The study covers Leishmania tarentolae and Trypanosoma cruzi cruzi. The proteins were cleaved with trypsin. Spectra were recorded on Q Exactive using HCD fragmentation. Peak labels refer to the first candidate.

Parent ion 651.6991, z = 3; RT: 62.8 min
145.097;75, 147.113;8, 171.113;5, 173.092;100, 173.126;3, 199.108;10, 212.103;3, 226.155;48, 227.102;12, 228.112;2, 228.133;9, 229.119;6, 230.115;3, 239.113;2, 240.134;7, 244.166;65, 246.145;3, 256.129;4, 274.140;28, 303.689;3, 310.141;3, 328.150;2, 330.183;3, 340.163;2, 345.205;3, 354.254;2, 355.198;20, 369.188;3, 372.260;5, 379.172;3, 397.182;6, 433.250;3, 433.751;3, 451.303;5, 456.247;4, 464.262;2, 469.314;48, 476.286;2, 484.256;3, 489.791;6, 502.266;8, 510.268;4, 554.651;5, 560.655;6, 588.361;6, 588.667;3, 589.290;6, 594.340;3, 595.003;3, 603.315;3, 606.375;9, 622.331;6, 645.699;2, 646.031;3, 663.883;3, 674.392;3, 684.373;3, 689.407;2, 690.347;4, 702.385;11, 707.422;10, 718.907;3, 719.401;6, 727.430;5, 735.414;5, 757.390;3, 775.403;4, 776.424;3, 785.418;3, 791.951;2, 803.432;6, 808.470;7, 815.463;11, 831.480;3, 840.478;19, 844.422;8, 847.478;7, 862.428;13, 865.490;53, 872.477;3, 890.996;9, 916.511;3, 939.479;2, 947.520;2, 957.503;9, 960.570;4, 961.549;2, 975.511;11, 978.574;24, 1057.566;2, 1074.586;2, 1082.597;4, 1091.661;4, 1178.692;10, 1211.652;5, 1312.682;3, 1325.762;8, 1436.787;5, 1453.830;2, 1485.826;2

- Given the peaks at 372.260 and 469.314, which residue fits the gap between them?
  Between the peaks lies a gap of 97.054, matching proline (P), for which the residue mass is 97.053.

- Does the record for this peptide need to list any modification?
  The answer is no.

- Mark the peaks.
  147.113 -> y1, 244.166 -> y2, 372.260 -> y3, 469.314 -> y4, 606.375 -> y5, 303.689 -> y5^2, 707.422 -> y6, 808.470 -> y7, 865.490 -> y8, 433.250 -> y8^2, 978.574 -> y9, 489.791 -> y9^2, 1091.661 -> y10, 1178.692 -> y11, 1325.762 -> y12, 727.430 -> y13^2, 791.951 -> y14^2, 840.478 -> y15^2, 560.655 -> y15^3, 890.996 -> y16^2, 594.340 -> y16^3, 173.092 -> b2, 274.140 -> b3, 775.403 -> b7, 862.428 -> b8, 975.511 -> b9, 226.155 -> y2-H2O, 451.303 -> y4-H2O, 689.407 -> y6-H2O, 345.205 -> y6-H2O^2, 847.478 -> y8-H2O, 960.570 -> y9-H2O, 961.549 -> y9-NH3, 831.480 -> y15-H2O^2, 256.129 -> b3-H2O, 757.390 -> b7-H2O, 844.422 -> b8-H2O, 957.503 -> b9-H2O, 145.097 -> a2, 246.145 -> a3, 947.520 -> a9, 645.699 -> precursor-H2O^3, 646.031 -> precursor-NH3^3, 171.113 -> int LG, 199.108 -> int TP, 227.102 -> int PE, 239.113 -> int TH, 310.141 -> int TPE-H2O, 328.150 -> int TPE, 340.163 -> int TTH, 355.198 -> int PEK, 397.182 -> int GTTH, 456.247 -> int TPEK, 464.262 -> int THPK, 476.286 -> int KFSI, 502.266 -> int PEKF, 702.385 -> int PEKFSI, 433.751 -> y8^2 M+1

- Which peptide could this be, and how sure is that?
  - TATPEKFSILGTTHPKPK	99%